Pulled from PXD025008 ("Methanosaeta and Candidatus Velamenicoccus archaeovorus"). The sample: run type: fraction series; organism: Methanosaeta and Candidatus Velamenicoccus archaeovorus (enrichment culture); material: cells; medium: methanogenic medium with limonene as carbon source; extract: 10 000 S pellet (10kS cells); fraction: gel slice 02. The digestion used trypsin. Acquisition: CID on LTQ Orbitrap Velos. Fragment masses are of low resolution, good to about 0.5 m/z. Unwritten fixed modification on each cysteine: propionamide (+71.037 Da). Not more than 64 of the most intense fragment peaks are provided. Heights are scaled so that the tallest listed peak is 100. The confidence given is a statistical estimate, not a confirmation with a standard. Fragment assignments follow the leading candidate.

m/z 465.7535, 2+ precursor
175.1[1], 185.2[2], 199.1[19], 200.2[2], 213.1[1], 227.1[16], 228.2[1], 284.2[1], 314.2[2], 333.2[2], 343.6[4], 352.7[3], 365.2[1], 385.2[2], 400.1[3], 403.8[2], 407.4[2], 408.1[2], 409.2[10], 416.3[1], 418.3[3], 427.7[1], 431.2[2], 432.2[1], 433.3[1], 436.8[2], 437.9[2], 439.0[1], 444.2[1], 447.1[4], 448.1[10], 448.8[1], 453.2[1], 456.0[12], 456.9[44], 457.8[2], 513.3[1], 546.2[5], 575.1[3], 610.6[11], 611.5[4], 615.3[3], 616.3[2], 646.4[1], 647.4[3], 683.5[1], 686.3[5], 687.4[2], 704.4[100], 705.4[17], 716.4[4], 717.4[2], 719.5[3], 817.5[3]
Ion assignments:
199.1  a2+
227.1  b2+
352.7  y6++
409.2  y7++
418.3  y3+
456.9  precursor-H2O++
546.2  y4+
647.4  y5+
686.3  y6-H2O+
704.4  y6+
705.4  y6+ isotope
817.5  y7+
Best match: IIGTQNER
Probability: 0.99
Alternatives: none found
Chemical formula: C38H67N13O14 | Matched intensity: 69% | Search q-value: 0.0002 | Observed mass: 929.492 Da | Order taken from the database: N6-R8